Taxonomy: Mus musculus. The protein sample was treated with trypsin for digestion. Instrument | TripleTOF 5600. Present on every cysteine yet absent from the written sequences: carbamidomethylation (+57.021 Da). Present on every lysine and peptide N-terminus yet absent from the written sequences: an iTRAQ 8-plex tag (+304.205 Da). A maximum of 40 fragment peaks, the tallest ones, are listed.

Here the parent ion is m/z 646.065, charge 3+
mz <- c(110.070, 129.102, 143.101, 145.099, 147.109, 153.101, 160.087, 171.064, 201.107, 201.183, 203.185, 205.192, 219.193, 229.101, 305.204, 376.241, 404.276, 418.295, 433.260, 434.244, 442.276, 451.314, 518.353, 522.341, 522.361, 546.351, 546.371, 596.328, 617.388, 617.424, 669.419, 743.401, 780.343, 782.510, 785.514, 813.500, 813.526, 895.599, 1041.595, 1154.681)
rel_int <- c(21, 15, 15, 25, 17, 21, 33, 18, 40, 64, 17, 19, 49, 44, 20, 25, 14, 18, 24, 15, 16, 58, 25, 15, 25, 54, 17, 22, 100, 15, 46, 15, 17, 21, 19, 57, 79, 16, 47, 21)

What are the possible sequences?
AGLAPVPMIIFAK
How sure: confident, 99%

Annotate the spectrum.
  451.31 y1
  522.36 y2
  669.42 y3
  782.51 y4
  895.60 y5
  376.24 b1
  433.26 b2
  546.35 b3
  617.39 b4
  813.50 b6
  1041.60 b8
  1154.68 b9
  518.35 a3
  785.51 a6
  229.10 internal PM